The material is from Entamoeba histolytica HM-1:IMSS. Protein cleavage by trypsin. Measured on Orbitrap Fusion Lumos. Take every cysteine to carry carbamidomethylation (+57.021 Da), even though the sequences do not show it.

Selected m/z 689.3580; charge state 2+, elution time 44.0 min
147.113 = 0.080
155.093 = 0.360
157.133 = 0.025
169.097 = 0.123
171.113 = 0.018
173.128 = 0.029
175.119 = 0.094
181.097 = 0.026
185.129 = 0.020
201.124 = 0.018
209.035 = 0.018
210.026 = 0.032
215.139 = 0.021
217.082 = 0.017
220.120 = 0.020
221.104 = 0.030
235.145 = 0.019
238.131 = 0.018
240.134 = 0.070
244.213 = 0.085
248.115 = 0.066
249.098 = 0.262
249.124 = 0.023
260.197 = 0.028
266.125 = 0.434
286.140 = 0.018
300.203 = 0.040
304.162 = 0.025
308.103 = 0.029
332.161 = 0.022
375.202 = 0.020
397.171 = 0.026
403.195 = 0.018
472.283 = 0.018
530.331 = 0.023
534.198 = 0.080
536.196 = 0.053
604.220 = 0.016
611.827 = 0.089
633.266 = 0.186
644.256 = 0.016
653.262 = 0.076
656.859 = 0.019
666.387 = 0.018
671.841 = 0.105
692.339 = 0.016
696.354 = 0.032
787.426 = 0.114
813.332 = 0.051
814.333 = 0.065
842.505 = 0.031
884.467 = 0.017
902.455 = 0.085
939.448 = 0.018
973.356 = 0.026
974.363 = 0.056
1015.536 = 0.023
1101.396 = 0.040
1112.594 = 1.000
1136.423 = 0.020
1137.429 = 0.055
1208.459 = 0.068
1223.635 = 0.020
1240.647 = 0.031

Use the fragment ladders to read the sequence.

The precursor at m/z 689.3580, charge 2+, has a neutral mass of 1376.701 Da.

y series from the C-terminal end, starting value H2O + H+ (19.018):
y1 175.119: +156.101 = R
y2 304.162: +129.043 = E
y4 530.331: +226.169 = maybe L/I + L/I
y6 787.426: +257.095 = a gap, perhaps C(+57.02) + P, or E + Q
y7 902.455: +115.029 = D
y8 1015.536: +113.081 = L/I
y9 1112.594: +97.058 = P
y10 1240.647: +128.053 = Q
From the final y ion to the whole peptide (MH+): 137.06 = H

The steps fix HQPLD<gap 257.095><gap 226.169>ER, where a mass stands for residues that they leave open. Mass does not tell L from I, so L stands for either.

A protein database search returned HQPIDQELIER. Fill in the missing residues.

257.095: QE, 257.101 by calculation
226.169: LI, 226.168 by calculation
Total: 1376.705 Da calculated, 1376.701 Da from the precursor.

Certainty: confident
Interpreted peaks: 175.119 (y1), 304.162 (y2), 530.331 (y4), 787.426 (y6), 902.455 (y7), 1015.536 (y8), 1112.594 (y9), 1240.647 (y10), 266.125 (b2), 1223.635 (y10-17), 611.827 (y10-18(2+)), 248.115 (b2-18), 249.098 (b2-17), 238.131 (a2), 696.354 (internal PIDQEL)